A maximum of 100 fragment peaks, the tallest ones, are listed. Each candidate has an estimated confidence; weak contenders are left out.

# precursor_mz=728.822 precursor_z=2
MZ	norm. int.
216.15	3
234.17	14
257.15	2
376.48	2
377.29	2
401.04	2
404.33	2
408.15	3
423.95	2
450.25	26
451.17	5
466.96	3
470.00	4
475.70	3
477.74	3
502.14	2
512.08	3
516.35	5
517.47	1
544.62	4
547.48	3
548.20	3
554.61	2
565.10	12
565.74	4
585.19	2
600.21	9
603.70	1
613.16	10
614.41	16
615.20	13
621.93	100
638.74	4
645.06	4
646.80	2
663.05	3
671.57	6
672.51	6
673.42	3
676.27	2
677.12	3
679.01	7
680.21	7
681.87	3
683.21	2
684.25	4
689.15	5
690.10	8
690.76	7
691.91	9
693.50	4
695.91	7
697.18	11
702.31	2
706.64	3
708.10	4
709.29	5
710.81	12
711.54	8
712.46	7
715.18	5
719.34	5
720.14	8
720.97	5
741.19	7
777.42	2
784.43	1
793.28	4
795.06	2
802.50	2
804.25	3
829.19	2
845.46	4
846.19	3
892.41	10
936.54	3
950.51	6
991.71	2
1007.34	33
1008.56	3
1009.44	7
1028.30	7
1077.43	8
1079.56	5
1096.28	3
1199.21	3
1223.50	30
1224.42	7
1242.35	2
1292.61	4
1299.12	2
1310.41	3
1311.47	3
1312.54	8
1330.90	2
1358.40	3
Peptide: VDYENRDDSESK [high]
Modified residues: none; Molecular formula: C58H89N17O27; Calculated mass: 1455.6114 Da; Backbone bonds with an ion: 7 of 11; Residues whose order the peaks leave open: V1-D2, N5-R6, S9-E10, S11-K12
Peak identities:
- 621.93: y10++
- 1007.34: b8
- 1223.50: b10
- 450.25: y4
- 234.17: y2
- 565.10: y5
- 892.41: b7
- 720.14: parent-H2O++
- 1077.43: b9-NH3
- 1224.42: b10 13C
- 950.51: y8
- 451.17: y4 13C
- 1079.56: y9
- 1292.61: b11-H2O
- 548.20: y5-NH3
- 475.70: y8++
- 216.15: y2-H2O
- 777.42: b6

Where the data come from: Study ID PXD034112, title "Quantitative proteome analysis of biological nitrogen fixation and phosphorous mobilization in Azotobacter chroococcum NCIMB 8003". Label-free quantitative proteomics of the free-living diazotroph Azotobacter chroococcum grown under nitrogen-fixing (diazotrophic) and/or phosphorus-mobilizing conditions. Cells were sampled at matched growth and consumption rates to compare proteome changes between conditions. The dataset was later reanalysed to test how statistical methods affect functional enrichment. Experimental condition: organism: Azotobacter chroococcum; strain: NCIMB 8003; material: cells. The sample was digested using trypsin. Data were collected with CID fragmentation on Orbitrap Fusion. Expect fragment mass errors of up to 0.5 m/z.